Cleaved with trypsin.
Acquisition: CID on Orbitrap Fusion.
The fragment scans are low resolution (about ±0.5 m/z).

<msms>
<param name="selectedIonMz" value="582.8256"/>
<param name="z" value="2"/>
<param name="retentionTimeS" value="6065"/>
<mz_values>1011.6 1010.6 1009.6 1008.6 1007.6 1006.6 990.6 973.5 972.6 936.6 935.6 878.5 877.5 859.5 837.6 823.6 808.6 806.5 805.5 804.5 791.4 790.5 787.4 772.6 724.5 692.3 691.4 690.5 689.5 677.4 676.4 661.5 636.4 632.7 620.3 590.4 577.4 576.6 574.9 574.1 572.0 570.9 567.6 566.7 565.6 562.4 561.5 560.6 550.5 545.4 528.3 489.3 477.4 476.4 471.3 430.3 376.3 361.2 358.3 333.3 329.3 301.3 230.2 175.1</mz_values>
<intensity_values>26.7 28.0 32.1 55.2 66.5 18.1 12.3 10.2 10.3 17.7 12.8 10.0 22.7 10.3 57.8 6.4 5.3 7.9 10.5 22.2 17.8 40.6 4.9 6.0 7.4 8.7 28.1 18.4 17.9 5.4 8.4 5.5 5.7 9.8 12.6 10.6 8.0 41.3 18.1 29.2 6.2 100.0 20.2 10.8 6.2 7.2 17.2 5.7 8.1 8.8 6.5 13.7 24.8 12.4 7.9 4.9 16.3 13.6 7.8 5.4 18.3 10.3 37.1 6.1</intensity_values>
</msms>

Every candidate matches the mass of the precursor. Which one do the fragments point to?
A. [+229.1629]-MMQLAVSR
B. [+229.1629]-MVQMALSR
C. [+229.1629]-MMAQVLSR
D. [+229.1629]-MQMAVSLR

[+229.1629]-MQMAVSLR, choice D. b and y ions matched: 6 for A, 6 for B, 7 for C and 11 for D.

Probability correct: 99%
Annotated peaks:
- 175.1: y1
- 545.4: y5
- 676.4: y6
- 804.5: y7
- 361.2: b1
- 489.3: b2
- 620.3: b3
- 691.4: b4
- 790.5: b5
- 877.5: b6
- 990.6: b7
- 358.3: y3-NH3
- 528.3: y5-NH3
- 787.4: y7-NH3
- 471.3: b2-H2O
- 772.6: b5-H2O
- 859.5: b6-H2O
- 972.6: b7-H2O
- 333.3: a1
- 574.1: p-H2O^2
- 692.3: b4 13C
- 791.4: b5 13C
- 805.5: y7 13C
- 878.5: b6 13C